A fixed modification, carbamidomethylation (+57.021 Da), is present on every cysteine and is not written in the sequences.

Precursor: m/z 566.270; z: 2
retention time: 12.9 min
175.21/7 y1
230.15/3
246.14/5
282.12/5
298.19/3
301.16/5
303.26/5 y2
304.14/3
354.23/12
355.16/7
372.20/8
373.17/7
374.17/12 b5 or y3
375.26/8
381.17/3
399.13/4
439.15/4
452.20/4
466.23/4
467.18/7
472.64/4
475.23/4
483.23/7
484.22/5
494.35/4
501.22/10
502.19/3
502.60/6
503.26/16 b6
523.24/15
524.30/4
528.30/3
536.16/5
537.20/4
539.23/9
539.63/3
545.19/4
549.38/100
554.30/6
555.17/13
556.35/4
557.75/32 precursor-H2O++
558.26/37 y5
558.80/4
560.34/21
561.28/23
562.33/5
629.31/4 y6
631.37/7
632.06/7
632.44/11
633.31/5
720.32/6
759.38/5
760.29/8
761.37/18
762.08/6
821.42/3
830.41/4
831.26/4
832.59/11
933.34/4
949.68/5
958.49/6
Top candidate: DGSGGEASPAKR
Certainty: 70%

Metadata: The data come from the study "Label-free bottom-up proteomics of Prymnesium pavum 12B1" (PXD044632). organism=Prymnesium parvum. The sample: strain: 12B1; material: lyophilized cell pellet; extract: tryptic peptides (urea/SDS lysate). Digestion enzyme: trypsin. Data were collected with CID fragmentation on Orbitrap Fusion. Fragments were measured at unit resolution, so match them within 0.5 m/z.